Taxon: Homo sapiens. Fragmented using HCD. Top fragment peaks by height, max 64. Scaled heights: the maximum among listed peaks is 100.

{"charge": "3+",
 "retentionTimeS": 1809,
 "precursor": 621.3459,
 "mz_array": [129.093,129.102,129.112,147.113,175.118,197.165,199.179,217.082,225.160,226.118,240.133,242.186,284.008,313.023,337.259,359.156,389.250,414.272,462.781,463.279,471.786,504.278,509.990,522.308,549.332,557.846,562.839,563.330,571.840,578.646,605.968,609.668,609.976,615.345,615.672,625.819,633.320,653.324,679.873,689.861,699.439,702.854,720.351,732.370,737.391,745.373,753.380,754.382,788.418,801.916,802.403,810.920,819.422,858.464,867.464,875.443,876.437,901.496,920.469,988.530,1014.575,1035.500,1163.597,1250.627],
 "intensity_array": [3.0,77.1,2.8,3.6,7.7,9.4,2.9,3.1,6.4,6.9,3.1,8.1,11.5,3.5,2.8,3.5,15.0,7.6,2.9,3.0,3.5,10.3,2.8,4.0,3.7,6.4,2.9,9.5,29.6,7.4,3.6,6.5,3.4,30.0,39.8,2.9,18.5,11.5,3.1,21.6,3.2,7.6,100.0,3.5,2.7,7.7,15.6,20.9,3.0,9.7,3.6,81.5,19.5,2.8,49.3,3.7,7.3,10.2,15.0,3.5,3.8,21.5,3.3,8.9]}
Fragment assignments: 175.118: y1 +R; 389.250: y3 +TI; 504.278: y4 +D; 633.320: y5 +E; 720.351: y6 +S; 819.422: y7 +V; 920.469: y8 +T; 1035.500: y9 +D; 1163.597: y10 +K; 1250.627: y11 +S; 625.819: y11²⁺; 689.861: y12²⁺ +K; 699.439: b6; 414.272: b7²⁺ +K; 471.786: b8²⁺ +D; 522.308: b9²⁺ +T; 571.840: b10²⁺ +V; 679.873: b12²⁺ +SE; 737.391: b13²⁺ +D; 802.403: y7-NH3; 226.118: b2-NH3; 462.781: b8-H2O²⁺; 463.279: b8-NH3²⁺; 562.839: b10-H2O²⁺; 563.330: b10-NH3²⁺; 615.345: precursor-H2O³⁺; 615.672: precursor-NH3³⁺; 217.082: internal DT; 242.186: internal KL; 129.112: immonium R
Peptide: NKLKKSKDTVSEDTIR 80% or KNLKKSKDTVSEDTIR 10%
The peaks leave doubt about the order of one residue pair.